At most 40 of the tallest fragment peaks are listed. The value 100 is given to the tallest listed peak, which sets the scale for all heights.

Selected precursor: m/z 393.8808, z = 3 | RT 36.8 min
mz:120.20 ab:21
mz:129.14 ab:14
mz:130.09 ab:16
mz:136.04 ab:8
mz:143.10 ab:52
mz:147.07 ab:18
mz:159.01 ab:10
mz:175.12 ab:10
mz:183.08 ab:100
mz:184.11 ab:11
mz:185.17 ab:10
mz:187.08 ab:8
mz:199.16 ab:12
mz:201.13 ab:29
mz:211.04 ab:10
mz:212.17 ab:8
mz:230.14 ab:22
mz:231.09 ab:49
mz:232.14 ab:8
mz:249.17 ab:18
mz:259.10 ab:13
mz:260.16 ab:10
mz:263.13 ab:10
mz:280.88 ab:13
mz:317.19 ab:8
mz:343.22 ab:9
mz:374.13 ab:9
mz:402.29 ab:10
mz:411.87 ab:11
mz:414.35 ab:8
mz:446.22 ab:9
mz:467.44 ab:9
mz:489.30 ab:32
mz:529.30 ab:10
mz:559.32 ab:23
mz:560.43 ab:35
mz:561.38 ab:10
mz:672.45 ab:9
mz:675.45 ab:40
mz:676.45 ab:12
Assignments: 120.20 [Imm-F]; 130.09 [y1-NH3]; 147.07 [y1]; 201.13 [a2]; 211.04 [b2-H2O]; 260.16 [y2]; 280.88 [y5²⁺]; 402.29 [y3]; 411.87 [y7²⁺]; 489.30 [y4]; 560.43 [y5]; 561.38 [y5 isotope]; 675.45 [y6]; 676.45 [y6 isotope]
Call: EVEFDASK[+14.0157]IK
Estimated probability: 90%
Modified residues: methylation on K8; Precursor error: +1.9 ppm; Intensity explained: 37%; Backbone bonds with an ion: 7 of 9; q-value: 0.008; Measured neutral mass: 1178.621 Da

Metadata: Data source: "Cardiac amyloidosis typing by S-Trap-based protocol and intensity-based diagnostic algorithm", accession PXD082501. Species of origin: Homo sapiens. Sample details: material: endomyocardial biopsy, amyloid-rich microdissected area; clinical group: cardiac amyloidosis; extract: S-Trap tryptic digest. Peptides were generated by digestion with trypsin. The mass spectrometer used was Orbitrap Fusion, with HCD as the fragmentation method. Fragment masses are of low resolution, good to about 0.5 m/z.